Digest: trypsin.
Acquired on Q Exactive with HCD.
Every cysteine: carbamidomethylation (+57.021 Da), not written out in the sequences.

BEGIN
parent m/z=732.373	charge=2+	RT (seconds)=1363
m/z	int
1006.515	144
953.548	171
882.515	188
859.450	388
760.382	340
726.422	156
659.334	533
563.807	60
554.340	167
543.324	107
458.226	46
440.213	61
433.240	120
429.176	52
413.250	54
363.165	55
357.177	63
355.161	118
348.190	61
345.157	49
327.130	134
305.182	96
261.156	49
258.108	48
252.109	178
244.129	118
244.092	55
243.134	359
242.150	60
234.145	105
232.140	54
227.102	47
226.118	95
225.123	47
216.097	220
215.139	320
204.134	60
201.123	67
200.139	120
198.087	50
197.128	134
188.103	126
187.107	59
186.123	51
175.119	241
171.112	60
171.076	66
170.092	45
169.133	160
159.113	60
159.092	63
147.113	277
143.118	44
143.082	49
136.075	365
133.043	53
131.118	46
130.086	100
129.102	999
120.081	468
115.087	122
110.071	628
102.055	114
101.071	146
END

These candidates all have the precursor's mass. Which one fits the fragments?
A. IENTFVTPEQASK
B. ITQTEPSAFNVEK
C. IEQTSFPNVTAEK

A
The b and y ion matches total 11 for A, 2 for B and 2 for C.

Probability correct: 99%
Interpreted peaks: y1-H2O (129.102); y6 (659.334); Imm-F (120.081); y8 (859.450); b2 (243.134); y7 (760.382); a2 (215.139); y1 (147.113); Imm-Q (101.071); y9 (1006.515); y4 (433.240); internal-PEQ (355.161); Imm-E (102.055); y2 (234.145); y1-NH3 (130.086); y3 (305.182); b3 (357.177); b4-H2O (440.213); internal-TFV (348.190); internal-NTF (363.165); internal-NTF-H2O (345.157); b2-H2O (225.123); b4 (458.226)
Likely interfering peptide: HNVTKPVVSYIAGVTAPPGKR (3+, m/z 731.08): y1 (175.119); b2 (252.109); y5 (554.340); y7 (726.422); y9 (882.515); y10 (953.548)